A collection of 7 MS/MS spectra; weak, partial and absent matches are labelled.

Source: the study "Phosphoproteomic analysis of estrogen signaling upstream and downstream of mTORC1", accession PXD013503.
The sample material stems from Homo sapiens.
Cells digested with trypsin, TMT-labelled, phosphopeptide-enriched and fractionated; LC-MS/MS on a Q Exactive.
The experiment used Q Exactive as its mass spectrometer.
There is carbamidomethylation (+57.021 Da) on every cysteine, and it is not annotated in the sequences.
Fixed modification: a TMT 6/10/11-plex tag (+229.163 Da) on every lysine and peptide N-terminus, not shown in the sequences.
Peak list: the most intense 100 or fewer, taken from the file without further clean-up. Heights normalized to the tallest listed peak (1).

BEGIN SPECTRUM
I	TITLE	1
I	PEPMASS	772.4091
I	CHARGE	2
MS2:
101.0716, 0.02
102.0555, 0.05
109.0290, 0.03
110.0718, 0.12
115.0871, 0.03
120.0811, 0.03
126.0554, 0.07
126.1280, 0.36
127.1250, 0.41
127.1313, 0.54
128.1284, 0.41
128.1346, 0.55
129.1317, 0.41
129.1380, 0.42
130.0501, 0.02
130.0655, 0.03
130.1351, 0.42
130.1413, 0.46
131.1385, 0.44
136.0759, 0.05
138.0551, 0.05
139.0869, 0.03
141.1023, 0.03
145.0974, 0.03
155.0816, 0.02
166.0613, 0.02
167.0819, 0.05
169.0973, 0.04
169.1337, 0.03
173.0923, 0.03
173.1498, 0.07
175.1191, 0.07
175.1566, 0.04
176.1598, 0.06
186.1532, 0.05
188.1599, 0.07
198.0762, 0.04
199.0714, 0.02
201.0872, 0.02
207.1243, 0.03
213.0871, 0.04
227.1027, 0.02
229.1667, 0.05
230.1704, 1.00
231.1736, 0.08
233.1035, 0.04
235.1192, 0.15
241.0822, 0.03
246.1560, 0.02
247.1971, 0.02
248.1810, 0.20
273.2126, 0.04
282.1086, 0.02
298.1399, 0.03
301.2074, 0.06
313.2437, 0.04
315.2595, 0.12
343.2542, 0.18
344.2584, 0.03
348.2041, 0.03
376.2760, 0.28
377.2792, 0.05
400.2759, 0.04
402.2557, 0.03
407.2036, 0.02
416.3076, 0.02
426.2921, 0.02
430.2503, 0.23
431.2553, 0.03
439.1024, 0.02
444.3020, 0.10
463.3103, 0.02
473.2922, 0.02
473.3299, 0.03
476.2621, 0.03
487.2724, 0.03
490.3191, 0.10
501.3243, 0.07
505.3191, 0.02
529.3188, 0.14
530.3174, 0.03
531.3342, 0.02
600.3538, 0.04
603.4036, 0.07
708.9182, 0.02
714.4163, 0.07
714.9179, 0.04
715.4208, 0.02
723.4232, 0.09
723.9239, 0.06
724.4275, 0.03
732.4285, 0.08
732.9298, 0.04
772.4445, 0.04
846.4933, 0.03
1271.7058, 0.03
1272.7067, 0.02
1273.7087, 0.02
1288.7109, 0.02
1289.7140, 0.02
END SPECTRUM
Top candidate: LTSS[Phospho]NEINK, 95%
Mass error: -1.5 ppm
Organism: Homo sapiens
Peak assignments:
- y1, 376.28
- y2, 490.32
- y3, 603.40
- y5, 846.49
- b1, 343.25
- b2, 444.30
- b3, 531.33
- y2-NH3, 473.29
- b2-H2O, 426.29
- b4-H3PO4, 600.35
- a1, 315.26
- a2, 416.31
- parent-H3PO4++, 723.42
- imm. E, 102.06
- tag ion, 230.17
- tag reporter, 126.13
- tag reporter, 127.13
- tag reporter, 127.13
- tag reporter, 128.13
- tag reporter, 128.13
- tag reporter, 129.13
- tag reporter, 129.14
- tag reporter, 130.14
- tag reporter, 130.14
- tag reporter, 131.14
- tag ion isotope, 231.17
- b1 isotope, 344.26
- y1 isotope, 377.28
- parent-H3PO4++ isotope, 723.92
- parent-H3PO4++ 2nd isotope, 724.43

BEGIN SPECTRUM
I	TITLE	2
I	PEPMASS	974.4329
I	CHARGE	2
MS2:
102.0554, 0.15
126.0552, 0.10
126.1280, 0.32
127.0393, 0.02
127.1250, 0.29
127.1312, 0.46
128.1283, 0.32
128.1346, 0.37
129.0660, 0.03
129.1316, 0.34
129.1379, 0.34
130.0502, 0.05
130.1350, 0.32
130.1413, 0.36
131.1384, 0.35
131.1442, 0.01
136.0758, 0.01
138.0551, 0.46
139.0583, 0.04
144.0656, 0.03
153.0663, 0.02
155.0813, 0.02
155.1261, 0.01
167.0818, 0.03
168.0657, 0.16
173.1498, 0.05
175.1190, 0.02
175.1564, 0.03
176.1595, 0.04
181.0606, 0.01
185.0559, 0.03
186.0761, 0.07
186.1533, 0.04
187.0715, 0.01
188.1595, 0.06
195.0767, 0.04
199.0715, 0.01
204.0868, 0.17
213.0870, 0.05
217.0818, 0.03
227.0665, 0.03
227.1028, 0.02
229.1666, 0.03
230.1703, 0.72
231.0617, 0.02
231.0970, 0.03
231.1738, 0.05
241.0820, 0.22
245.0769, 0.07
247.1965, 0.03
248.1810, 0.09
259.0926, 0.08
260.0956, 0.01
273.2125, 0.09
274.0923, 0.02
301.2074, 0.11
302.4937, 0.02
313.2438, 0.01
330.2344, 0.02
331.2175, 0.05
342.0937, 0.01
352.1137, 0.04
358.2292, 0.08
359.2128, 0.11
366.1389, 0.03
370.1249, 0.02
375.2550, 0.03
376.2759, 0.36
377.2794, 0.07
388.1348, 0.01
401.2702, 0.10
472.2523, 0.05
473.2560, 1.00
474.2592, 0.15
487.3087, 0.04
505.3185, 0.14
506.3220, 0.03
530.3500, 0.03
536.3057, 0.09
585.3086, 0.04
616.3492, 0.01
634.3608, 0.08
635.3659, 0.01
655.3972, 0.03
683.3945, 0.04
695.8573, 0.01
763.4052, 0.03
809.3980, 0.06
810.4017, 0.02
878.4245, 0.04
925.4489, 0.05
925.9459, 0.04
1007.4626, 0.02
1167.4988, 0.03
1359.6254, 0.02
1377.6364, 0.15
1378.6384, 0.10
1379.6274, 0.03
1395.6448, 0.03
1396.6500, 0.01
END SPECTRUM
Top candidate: AGDPLCES[Phospho]GSECK, 95%
Mass error: -0.4 ppm
Organism: Homo sapiens
Peak assignments:
- y1, 376.28
- y2, 536.31
- y5, 809.40
- b1, 301.21
- b2, 358.23
- b3, 473.26
- b5, 683.39
- y6-H3PO4, 878.42
- y7-H3PO4, 1007.46
- y8-H3PO4, 1167.50
- y10-H3PO4, 1377.64
- a1, 273.21
- a2, 330.23
- a5, 655.40
- parent-H3PO4++, 925.45
- imm. E, 102.06
- tag ion, 230.17
- tag reporter, 126.13
- tag reporter, 127.13
- tag reporter, 127.13
- tag reporter, 128.13
- tag reporter, 128.13
- tag reporter, 129.13
- tag reporter, 129.14
- tag reporter, 130.14
- tag reporter, 130.14
- tag reporter, 131.14
- tag reporter, 131.14
- tag ion isotope, 231.17
- y1 isotope, 377.28
- b3 isotope, 474.26
- y5 isotope, 810.40
- parent-H3PO4++ isotope, 925.95
- y10-H3PO4 isotope, 1378.64
- y10-H3PO4 2nd isotope, 1379.63

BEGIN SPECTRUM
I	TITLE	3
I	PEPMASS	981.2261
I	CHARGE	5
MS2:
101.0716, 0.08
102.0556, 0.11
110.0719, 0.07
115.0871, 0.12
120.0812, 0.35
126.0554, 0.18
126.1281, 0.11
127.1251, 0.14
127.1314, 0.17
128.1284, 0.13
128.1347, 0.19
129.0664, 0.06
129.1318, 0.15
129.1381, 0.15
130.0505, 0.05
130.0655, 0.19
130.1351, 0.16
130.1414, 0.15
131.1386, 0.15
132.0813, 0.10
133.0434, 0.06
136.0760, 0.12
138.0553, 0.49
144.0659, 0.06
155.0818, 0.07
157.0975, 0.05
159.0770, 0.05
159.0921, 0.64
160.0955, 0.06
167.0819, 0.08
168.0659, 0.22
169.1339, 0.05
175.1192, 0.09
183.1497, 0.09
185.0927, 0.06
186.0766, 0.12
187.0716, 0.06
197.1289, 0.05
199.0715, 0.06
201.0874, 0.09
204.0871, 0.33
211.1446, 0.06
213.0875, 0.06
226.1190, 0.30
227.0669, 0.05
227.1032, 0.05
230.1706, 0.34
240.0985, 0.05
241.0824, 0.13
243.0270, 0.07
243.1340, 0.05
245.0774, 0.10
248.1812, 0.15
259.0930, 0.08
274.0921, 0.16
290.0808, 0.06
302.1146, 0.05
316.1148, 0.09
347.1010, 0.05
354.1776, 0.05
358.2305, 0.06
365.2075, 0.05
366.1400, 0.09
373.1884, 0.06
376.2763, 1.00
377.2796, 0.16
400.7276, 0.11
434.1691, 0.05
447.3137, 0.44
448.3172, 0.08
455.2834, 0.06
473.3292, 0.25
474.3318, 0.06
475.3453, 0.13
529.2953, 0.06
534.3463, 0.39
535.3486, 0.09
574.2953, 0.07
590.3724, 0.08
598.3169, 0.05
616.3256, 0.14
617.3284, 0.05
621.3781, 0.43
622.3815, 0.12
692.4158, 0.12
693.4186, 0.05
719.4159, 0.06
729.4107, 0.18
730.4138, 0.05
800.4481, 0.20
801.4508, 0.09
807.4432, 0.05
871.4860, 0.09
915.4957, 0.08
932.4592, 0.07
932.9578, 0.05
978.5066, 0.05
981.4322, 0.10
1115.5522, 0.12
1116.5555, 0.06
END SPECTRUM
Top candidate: none found

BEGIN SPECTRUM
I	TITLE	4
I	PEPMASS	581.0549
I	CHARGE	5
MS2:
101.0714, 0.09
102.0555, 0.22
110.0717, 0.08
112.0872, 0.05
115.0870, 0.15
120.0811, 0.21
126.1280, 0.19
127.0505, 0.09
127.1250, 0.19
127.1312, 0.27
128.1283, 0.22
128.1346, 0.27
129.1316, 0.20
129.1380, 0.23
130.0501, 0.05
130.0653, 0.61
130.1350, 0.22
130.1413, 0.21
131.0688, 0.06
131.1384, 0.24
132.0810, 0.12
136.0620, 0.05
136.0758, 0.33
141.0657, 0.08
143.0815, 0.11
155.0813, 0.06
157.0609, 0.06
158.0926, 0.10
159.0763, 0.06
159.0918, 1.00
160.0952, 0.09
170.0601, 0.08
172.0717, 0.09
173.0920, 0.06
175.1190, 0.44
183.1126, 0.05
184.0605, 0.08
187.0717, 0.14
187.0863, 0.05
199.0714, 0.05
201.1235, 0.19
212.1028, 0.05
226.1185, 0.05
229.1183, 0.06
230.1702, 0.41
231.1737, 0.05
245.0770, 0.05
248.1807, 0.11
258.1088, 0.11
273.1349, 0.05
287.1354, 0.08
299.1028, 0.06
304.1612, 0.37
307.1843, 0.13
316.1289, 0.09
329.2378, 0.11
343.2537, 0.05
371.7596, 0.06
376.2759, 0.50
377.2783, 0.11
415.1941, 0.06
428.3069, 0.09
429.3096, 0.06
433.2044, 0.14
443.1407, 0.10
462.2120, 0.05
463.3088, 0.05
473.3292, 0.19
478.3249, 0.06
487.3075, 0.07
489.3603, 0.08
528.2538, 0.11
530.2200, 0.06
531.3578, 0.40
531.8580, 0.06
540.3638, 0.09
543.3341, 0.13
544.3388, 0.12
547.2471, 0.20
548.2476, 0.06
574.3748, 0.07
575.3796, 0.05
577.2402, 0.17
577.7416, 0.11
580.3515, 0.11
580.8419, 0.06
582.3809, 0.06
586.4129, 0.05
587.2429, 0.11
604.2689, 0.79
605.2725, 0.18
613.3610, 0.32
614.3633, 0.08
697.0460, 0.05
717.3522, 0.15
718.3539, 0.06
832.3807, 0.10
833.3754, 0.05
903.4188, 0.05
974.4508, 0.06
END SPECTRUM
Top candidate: no confident match

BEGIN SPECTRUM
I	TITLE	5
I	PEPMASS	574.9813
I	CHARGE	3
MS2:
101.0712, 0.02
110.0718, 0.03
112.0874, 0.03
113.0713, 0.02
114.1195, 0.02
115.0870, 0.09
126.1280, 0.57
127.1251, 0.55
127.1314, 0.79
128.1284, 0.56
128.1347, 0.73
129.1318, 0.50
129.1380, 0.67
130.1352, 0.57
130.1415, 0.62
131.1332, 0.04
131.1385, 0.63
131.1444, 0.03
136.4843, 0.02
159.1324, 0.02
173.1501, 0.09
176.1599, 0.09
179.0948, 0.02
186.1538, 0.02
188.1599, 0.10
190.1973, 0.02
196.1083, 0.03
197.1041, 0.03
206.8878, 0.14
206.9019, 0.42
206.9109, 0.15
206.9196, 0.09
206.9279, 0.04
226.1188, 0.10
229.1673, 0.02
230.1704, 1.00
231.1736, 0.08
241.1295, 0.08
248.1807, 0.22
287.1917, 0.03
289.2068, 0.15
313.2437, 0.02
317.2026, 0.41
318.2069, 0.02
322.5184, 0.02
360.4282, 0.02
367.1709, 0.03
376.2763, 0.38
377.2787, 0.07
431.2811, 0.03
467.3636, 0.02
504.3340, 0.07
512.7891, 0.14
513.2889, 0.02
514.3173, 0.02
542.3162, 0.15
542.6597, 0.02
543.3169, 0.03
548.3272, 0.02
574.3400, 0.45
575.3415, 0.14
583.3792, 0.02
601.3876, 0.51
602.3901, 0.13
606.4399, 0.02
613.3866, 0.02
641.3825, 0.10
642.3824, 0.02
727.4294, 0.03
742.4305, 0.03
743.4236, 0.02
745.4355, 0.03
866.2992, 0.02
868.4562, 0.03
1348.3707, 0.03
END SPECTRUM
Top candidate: SPQVTRGS[Phospho]PQK, 95%
Mass error: -0.6 ppm
Organism: Homo sapiens
Peak assignments:
- y1, 376.28
- y2, 504.33
- y3, 601.39
- b1, 317.20
- b3, 542.32
- b4, 641.38
- b5, 742.43
- y3-H2O, 583.38
- y5-H3PO4, 727.43
- b8-H3PO4++, 512.79
- a1, 289.21
- a3, 514.32
- a4, 613.39
- imm. Q, 101.07
- imm. R-NH3, 112.09
- tag ion, 230.17
- tag reporter, 126.13
- tag reporter, 127.13
- tag reporter, 127.13
- tag reporter, 128.13
- tag reporter, 128.13
- tag reporter, 129.13
- tag reporter, 129.14
- tag reporter, 130.14
- tag reporter, 130.14
- tag reporter, 131.13
- tag reporter, 131.14
- tag reporter, 131.14
- tag ion isotope, 231.17
- b1 isotope, 318.21
- y1 isotope, 377.28
- b8-H3PO4++ isotope, 513.29
- b3 isotope, 543.32
- y3 isotope, 602.39
- b4 isotope, 642.38
- b5 isotope, 743.42

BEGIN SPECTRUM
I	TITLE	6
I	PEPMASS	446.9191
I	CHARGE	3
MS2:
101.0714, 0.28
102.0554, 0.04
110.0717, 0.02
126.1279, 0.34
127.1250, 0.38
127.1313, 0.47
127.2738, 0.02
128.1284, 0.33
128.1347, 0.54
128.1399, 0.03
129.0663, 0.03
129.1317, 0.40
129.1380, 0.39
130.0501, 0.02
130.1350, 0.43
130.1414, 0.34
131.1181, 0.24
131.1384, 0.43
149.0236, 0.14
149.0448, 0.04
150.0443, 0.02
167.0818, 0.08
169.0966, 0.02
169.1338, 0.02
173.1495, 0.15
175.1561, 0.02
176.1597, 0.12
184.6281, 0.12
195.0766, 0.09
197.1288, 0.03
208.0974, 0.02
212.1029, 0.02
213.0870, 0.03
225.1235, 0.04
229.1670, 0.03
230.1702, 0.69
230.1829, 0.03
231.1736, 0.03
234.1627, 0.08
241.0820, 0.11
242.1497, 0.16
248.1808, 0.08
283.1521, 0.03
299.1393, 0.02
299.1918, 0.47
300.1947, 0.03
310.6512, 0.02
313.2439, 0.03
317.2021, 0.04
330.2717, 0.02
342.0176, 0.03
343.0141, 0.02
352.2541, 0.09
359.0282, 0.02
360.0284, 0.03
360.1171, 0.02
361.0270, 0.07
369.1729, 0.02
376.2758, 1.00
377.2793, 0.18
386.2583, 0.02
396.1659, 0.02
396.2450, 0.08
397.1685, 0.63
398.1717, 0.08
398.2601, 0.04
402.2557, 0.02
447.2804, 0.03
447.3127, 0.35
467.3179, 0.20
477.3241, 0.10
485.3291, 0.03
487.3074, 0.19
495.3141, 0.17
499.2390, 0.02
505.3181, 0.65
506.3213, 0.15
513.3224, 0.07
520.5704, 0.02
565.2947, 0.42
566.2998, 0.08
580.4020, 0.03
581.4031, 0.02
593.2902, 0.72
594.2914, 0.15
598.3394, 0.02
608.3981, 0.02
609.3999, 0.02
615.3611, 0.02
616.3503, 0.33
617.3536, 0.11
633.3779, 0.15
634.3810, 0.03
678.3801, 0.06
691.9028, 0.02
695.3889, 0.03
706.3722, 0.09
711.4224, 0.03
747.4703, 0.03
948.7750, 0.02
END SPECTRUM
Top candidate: S[Phospho]PVLQEK, 99%
Mass error: -0.5 ppm
Organism: Homo sapiens
Peak assignments:
- y1, 376.28
- y2, 505.32
- y3, 633.38
- b1, 397.17
- b3, 593.29
- b4, 706.37
- y2-H2O, 487.31
- y3-H2O, 615.36
- y3-NH3, 616.35
- b2-H3PO4, 396.25
- b3-H3PO4, 495.31
- b4-H3PO4, 608.40
- a1, 369.17
- a3, 565.29
- a4, 678.38
- internal PV-CO, 169.13
- internal PV, 197.13
- internal LQ, 242.15
- imm. Q, 101.07
- imm. E, 102.06
- tag ion, 230.17
- tag reporter, 126.13
- tag reporter, 127.13
- tag reporter, 127.13
- tag reporter, 128.13
- tag reporter, 128.13
- tag reporter, 128.14
- tag reporter, 129.13
- tag reporter, 129.14
- tag reporter, 130.14
- tag reporter, 130.14
- tag reporter, 131.14
- tag ion isotope, 231.17
- y1 isotope, 377.28
- b1 isotope, 398.17
- y2 isotope, 506.32
- a3 isotope, 566.30
- b3 isotope, 594.29
- y3-NH3 isotope, 617.35
- y3 isotope, 634.38

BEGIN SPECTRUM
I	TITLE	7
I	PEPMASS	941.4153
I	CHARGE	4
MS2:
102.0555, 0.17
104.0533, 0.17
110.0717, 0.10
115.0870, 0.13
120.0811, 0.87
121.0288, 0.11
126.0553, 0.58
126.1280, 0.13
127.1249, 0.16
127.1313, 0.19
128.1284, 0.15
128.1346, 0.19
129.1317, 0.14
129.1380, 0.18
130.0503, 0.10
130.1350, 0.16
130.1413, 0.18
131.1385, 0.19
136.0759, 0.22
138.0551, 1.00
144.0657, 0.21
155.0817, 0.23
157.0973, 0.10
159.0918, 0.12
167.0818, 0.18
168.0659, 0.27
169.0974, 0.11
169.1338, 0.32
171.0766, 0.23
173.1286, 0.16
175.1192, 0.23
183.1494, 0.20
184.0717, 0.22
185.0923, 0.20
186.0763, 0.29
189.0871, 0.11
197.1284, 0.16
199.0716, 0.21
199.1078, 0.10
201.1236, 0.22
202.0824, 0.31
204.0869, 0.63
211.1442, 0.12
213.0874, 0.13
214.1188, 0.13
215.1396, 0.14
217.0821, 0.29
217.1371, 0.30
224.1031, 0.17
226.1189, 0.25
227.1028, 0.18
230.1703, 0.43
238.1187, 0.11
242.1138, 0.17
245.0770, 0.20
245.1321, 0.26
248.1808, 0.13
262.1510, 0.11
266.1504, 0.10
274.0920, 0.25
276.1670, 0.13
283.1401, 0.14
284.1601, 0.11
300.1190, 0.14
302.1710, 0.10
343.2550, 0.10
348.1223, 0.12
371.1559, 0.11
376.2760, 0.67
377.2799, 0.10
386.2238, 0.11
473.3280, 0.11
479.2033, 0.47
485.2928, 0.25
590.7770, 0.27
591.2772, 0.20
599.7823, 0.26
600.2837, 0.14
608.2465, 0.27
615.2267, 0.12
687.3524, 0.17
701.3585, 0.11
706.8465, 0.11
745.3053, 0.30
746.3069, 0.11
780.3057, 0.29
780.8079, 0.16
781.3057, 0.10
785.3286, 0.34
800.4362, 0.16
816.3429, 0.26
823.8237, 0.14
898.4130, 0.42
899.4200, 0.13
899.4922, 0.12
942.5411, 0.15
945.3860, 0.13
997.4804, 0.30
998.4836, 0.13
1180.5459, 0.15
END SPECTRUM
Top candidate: SS[Phospho]VSDLVNSLTSEMLMLSPGSEEDEAHEGCSR, 60% / S[Phospho]SVSDLVNSLTSEMLMLSPGSEEDEAHEGCSR, 35%
Localization is not certain.
Organism: Homo sapiens
Peak assignments for the leading candidate:
- y1, 175.12
- y2, 262.15
- y4, 479.20
- y5, 608.25
- y6, 745.31
- y7, 816.34
- y8, 945.39
- y14++, 780.31
- y15++, 823.82
- b5, 785.33
- b6, 898.41
- b7, 997.48
- b2-H3PO4, 386.22
- b3-H3PO4, 485.29
- b5-H3PO4, 687.35
- b6-H3PO4, 800.44
- b9-H2O, 1180.55
- internal SPG-H2O, 224.10
- internal SPG, 242.11
- internal SLT-H2O, 284.16
- internal SLT, 302.17
- internal SEM, 348.12
- internal PGSE, 371.16
- internal PGSEED, 615.23
- imm. E, 102.06
- imm. M, 104.05
- imm. H, 110.07
- tag ion, 230.17
- tag reporter, 126.13
- tag reporter, 127.12
- tag reporter, 127.13
- tag reporter, 128.13
- tag reporter, 128.13
- tag reporter, 129.13
- tag reporter, 129.14
- tag reporter, 130.14
- tag reporter, 130.14
- tag reporter, 131.14
- y6 isotope, 746.31
- y14++ isotope, 780.81
- y14++ 2nd isotope, 781.31
- b6 isotope, 899.42
- b7 isotope, 998.48